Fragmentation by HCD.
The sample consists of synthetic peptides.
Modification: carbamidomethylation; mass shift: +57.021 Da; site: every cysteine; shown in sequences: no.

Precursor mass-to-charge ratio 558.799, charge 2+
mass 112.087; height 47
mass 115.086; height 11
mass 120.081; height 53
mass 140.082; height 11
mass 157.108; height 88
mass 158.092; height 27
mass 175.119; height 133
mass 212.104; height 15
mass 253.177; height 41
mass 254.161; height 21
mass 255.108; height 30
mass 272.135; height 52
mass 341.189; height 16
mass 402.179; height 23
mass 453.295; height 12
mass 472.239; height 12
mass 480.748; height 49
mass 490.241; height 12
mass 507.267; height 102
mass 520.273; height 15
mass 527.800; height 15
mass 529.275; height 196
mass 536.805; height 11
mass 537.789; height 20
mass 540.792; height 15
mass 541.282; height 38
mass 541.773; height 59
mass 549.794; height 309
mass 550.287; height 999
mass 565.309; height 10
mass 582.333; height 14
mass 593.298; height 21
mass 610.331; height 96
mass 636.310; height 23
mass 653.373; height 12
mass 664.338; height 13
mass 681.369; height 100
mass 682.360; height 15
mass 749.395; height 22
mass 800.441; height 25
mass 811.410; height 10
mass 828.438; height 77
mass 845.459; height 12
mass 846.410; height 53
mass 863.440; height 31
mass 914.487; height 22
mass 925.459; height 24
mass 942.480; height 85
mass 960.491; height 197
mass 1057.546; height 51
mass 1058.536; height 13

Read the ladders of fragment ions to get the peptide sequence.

The uncharged mass of the precursor at m/z 558.799 (2+) is 1115.583 Da.

The y ladder begins at 19.018 (water plus a proton) and is read from the C-terminus:
y1 175.119: +156.101 = R
y? 507.267: +332.148 = a stretch of undetermined residues
y? 636.310: +129.043 = E
y? 749.395: +113.085 = L/I
y? 863.440: +114.045 = N
y? 960.491: +97.051 = P
From the final y ion to the whole peptide (MH+): 156.10 = R

b ions: N-terminus first, starting mass one proton (1.007):
b2 254.161: +253.154 = tentatively P + R, order unknown
b? 610.331: +356.170 = a stretch of undetermined residues
b? 681.369: +71.038 = A
b? 828.438: +147.069 = F
b? 942.480: +114.042 = N
Last b ion to MH+ minus water: 156.10 = R

Matched to RPNLEAFNR, 1115.584 Da calc. The steps do not tell L from I, so the letters chosen there are not shown by the ladders.

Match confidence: confident
Peak identities:
  175.119 y1
  507.267 y4
  636.310 y5
  749.395 y6
  863.440 y7
  960.491 y8
  480.748 y8^2
  254.161 b2
  610.331 b5
  681.369 b6
  341.189 b6^2
  828.438 b7
  942.480 b8
  157.108 y1-H2O
  158.092 y1-NH3
  272.135 y2-NH3
  490.241 y4-NH3
  846.410 y7-NH3
  472.239 y8-NH3^2
  664.338 b6-NH3
  811.410 b7-NH3
  925.459 b8-NH3
  582.333 a5
  653.373 a6
  800.441 a7
  914.487 a8
  549.794 parent-H2O^2
  550.287 parent-NH3^2
  212.104 internal-PN
  112.087 imm R-NH3
  120.081 imm F